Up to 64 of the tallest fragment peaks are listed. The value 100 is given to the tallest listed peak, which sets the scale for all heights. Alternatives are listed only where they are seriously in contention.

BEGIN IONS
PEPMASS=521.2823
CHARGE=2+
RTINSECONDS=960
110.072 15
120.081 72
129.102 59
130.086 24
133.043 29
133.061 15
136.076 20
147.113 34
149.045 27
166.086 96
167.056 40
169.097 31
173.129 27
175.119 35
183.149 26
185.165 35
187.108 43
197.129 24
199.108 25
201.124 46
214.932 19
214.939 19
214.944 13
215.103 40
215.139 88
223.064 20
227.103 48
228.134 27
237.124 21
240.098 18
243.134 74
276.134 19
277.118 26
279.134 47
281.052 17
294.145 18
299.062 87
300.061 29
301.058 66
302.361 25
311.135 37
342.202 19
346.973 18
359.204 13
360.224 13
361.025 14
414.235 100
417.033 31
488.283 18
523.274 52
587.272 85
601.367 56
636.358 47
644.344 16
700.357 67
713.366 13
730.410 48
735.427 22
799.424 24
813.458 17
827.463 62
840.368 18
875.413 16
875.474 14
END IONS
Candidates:
1) ELVIGM[Oxidation]AHR (65%)
Annotated peaks:
175.119 → y1 +R
587.272 → y5
700.357 → y6 +I
799.424 → y7 +V
243.134 → b2 +EL
342.202 → b3 +V
523.274 → y5-CH4SO
636.358 → y6-CH4SO
735.427 → y7-CH4SO
215.139 → a2
110.072 → H immonium

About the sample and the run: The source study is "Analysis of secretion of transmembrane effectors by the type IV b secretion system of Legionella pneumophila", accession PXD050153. Source organism: Legionella pneumophila. Digest: trypsin. Precursors were fragmented using HCD; instrument: Q Exactive.